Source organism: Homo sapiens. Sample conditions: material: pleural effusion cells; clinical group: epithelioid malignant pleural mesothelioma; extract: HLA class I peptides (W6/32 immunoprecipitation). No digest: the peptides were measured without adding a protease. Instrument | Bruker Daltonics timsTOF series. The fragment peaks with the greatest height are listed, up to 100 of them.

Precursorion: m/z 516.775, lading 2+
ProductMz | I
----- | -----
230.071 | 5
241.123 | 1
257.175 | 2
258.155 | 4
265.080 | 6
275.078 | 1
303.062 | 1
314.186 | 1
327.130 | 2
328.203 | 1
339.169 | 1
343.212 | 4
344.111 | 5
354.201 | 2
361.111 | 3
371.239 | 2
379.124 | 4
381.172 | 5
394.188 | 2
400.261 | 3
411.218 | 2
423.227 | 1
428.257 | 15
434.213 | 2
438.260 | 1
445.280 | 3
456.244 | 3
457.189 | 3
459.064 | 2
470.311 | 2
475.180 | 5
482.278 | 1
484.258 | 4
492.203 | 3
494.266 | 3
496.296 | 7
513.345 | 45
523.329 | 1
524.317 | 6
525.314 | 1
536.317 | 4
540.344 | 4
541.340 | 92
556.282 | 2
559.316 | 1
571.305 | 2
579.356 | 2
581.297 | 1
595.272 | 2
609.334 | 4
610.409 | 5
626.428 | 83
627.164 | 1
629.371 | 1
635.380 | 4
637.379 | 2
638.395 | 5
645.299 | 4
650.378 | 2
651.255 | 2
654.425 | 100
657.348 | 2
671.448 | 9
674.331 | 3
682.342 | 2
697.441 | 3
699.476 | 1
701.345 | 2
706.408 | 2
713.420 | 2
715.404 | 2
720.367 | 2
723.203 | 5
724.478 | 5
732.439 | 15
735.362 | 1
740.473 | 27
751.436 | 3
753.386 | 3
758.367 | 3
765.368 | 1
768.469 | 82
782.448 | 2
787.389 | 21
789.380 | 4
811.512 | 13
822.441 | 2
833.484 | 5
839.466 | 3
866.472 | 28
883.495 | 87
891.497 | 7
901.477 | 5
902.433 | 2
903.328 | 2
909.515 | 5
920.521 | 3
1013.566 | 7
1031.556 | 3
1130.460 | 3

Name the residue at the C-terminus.
M = methionine.

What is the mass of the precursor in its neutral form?
The value is 1031.535 Da, the product of (m/z − 1.00728) and 2.

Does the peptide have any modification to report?
No, none to report.

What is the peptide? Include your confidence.
TRIGLINDM
Assignment confidence: 99%

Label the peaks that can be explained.
654.425: b6
541.340: b5
883.495: b8
626.428: a6
768.469: b7
513.345: a5
866.472: b8-NH3
740.473: a7
428.257: b4
524.317: b5-NH3
265.080: y2
230.071: ND internal
475.180: y4-NH3
258.155: b2
379.124: y3
645.299: y6-NH3
758.367: y7-NH3
456.244: LIND internal
400.261: a4
361.111: y3-H2O
492.203: y4
751.436: b7-NH3
354.201: b3-NH3
371.239: b3
523.329: b5-H2O
241.123: b2-NH3
525.314: b5-NH3 iso1

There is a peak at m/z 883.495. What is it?
The ion b8 gives the peak at m/z 883.495; it corresponds to the first 8 residues (TRIGLIND), charge 1+.

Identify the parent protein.
Eukaryotic translation initiation factor 3 subunit A (EIF3A, Q14152), residues 366 to 374.

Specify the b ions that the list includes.
b2, b3, b4, b5, b6, b7 and b8.